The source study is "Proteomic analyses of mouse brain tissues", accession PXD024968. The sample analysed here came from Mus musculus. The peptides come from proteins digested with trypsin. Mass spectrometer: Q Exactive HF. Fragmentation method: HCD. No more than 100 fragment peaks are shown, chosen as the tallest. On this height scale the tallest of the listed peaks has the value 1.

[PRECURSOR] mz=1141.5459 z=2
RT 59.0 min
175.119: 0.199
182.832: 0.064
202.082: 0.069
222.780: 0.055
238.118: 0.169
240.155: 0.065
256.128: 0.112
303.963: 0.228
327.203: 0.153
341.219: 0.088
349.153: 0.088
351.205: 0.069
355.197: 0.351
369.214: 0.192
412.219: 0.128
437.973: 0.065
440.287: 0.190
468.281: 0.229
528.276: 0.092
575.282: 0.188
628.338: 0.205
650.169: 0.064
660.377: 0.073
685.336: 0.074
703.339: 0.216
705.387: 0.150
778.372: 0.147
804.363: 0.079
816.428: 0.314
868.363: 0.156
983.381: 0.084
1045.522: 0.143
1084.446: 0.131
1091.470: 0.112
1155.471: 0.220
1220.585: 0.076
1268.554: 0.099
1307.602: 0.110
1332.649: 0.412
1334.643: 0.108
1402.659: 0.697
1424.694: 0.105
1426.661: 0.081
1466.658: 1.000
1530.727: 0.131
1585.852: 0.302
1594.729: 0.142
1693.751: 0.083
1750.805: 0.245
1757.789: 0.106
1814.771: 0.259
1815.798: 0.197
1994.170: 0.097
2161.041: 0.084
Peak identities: 175.119 -> y1 +R; 868.363 -> y7; 983.381 -> y8 +D; 1084.446 -> y9 +T; 1155.471 -> y10 +A; 1268.554 -> y11 +L; 1466.658 -> y13 +PT; 1594.729 -> y14 +Q; 1757.789 -> y15 +Y; 1814.771 -> y16 +G; 369.214 -> b4; 468.281 -> b5 +V; 816.428 -> b8 +GYQ; 804.363 -> y7-CH4SO; 1091.470 -> y10-CH4SO; 1402.659 -> y13-CH4SO; 1530.727 -> y14-CH4SO; 1750.805 -> y16-CH4SO; 351.205 -> b4-H2O; 341.219 -> a4; 440.287 -> a5; 238.118 -> int PSA-H2O; 256.128 -> int PSA; 349.153 -> int GYQ; 355.197 -> int PSAV; 412.219 -> int PSAVG; 575.282 -> int PSAVGY
Rank 1: IPSAVGYQPTLATDMGTM[+15.9949]QER
ID confidence: 0.55
Also possible: IPSAVGYQPTLATDM[+15.9949]GTMQER 0.45
The site of the modification is ambiguous.
Source protein: ATP synthase F(1) complex catalytic subunit beta, mitochondrial (Atp5f1b, P56480)
Neutral mass: 2281.077 Da